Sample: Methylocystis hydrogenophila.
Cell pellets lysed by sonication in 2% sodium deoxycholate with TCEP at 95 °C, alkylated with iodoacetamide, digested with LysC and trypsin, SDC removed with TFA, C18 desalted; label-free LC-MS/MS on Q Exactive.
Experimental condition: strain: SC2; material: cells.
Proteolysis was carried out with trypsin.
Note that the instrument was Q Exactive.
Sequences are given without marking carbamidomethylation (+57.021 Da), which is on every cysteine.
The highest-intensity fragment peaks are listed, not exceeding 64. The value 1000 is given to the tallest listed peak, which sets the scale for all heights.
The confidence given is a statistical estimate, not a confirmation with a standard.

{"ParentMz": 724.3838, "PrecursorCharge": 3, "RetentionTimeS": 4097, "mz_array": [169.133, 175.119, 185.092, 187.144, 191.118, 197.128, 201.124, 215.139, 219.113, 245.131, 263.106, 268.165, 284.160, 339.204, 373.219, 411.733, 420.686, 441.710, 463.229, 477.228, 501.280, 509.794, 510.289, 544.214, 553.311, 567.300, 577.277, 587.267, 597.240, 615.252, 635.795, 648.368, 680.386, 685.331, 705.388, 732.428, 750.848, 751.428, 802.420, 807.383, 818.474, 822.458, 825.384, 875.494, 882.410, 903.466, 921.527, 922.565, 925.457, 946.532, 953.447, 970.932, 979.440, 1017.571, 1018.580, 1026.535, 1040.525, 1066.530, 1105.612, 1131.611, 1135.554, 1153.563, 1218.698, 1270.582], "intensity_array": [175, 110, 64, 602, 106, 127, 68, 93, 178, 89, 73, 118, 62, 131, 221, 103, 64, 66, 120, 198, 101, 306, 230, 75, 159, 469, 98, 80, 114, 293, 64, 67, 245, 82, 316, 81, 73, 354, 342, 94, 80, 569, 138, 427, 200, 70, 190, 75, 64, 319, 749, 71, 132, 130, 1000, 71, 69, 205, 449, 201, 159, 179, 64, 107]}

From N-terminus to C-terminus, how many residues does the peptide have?
The peptide is 22 residues long.

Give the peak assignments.
m/z 169.133: internal-PV-CO
m/z 175.119: y1
m/z 185.092: internal-SP
m/z 197.128: internal-PV
m/z 201.124: internal-IS
m/z 268.165: internal-PIG
m/z 284.160: internal-SPV
m/z 339.204: internal-APIG
m/z 373.219: y3
m/z 411.733: y8++
m/z 441.710: b9++
m/z 477.228: b10++
m/z 501.280: y10-NH3++
m/z 509.794: y10++
m/z 544.214: b5
m/z 553.311: y11++
m/z 567.300: y5
m/z 597.240: b6-H2O
m/z 615.252: b6
m/z 680.386: y6
m/z 751.428: y7
m/z 807.383: b8-H2O
m/z 822.458: y8
m/z 825.384: b8
m/z 882.410: b9
m/z 921.527: y9
m/z 925.457: a10
m/z 953.447: b10
m/z 1018.580: y10
m/z 1066.530: b11
m/z 1105.612: y11
m/z 1135.554: b12-H2O
m/z 1153.563: b12
m/z 1218.698: y12

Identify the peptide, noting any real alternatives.
1. GFDHSAPIGAISPVAAIGHPTR 99%

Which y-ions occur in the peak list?
y1, y3, y5, y6, y7, y8, y9, y10, y11 and y12.